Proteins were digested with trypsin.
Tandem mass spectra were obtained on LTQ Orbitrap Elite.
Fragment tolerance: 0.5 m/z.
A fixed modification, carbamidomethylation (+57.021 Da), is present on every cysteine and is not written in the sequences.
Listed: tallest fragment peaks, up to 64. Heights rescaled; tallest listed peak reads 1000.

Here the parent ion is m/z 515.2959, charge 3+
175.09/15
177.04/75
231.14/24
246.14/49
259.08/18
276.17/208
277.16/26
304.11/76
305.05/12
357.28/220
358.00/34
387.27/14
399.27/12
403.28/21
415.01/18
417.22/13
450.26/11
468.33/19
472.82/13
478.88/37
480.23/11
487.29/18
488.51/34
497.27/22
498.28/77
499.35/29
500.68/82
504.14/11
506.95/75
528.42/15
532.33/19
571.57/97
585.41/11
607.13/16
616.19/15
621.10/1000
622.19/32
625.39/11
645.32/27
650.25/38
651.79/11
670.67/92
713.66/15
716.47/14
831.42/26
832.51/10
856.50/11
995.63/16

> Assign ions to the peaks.
y2: 246.14
a2: 276.17
b2: 304.11
b10^2: 506.95
y13^2: 621.10
y6: 645.32

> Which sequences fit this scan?
RM[Oxidation]KPGNAGAIKTGVK
P(correct): 98%

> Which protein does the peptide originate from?
CST complex subunit CTC1 (Ctc1, Q5SUQ9), residues 911 to 925.

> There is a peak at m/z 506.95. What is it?
m/z 506.95 is assigned as b10^2, that is, the first 10 residues (RMKPGNAGAI), charge 2+.

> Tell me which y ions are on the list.
y2, y6 and y13.